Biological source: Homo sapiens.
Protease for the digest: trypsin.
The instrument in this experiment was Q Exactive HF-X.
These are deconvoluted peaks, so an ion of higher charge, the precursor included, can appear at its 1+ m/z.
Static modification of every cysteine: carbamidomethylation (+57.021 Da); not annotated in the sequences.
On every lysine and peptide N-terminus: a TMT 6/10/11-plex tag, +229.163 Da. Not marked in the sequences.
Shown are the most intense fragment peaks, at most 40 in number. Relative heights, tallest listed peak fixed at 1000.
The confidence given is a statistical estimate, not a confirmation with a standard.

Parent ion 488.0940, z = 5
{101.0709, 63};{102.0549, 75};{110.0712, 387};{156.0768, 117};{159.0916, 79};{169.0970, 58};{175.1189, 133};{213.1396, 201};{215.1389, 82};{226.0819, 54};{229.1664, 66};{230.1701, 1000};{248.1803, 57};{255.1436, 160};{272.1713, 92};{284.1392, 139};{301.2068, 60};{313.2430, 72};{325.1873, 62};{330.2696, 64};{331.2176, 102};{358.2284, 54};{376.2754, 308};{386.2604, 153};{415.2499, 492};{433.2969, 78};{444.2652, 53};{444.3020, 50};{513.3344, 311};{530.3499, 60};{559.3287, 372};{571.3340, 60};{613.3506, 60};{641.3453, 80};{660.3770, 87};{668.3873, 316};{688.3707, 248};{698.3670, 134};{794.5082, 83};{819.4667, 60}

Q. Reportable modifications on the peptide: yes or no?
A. No, none.

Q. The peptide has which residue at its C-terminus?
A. Lysine, i.e. K.

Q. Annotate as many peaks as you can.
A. whole tag = 230.1701, immonium H = 110.0712, b3+ = 559.3287, y2+ = 513.3344, y1+ = 376.2754, b4+ = 688.3707, b1+ = 331.2176, a4+ = 660.3770, y5+ = 794.5082, immonium E = 102.0549, immonium Q = 101.0709, b2+ = 444.3020

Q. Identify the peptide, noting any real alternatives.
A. TLDEILENQKPALHK
Est. probability: 99%

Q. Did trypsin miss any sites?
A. No site was missed.

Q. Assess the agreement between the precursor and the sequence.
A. m/z (calc) = 488.0944; error = -0.8 ppm.